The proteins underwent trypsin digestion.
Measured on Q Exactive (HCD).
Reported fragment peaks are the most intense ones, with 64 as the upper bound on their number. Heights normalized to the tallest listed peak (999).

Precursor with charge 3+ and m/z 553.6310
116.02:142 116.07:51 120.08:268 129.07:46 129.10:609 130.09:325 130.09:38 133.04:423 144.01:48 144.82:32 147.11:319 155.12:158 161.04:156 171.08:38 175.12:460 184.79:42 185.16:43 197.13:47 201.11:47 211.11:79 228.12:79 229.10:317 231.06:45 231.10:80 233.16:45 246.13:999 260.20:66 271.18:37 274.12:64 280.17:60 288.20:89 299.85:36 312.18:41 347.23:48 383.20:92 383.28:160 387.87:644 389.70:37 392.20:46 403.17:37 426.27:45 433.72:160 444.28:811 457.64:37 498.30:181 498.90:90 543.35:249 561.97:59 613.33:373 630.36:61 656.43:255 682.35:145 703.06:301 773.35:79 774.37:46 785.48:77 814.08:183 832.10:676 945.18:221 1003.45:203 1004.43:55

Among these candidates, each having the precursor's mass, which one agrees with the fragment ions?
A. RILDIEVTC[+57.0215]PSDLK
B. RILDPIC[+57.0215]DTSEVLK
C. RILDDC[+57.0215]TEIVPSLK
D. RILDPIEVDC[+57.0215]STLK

C

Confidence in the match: 99%
Marked peaks: y1-H2O 129.10, y1-NH3 130.09, imm(C(cam)) 133.04, y1 147.11, y2 260.20, y3 347.23, b3 383.28, y4-H2O 426.27, y4 444.28, b4 498.30, y5 543.35, b5 613.33, y6 656.43, b6 773.35, y7 785.48, b8 1003.45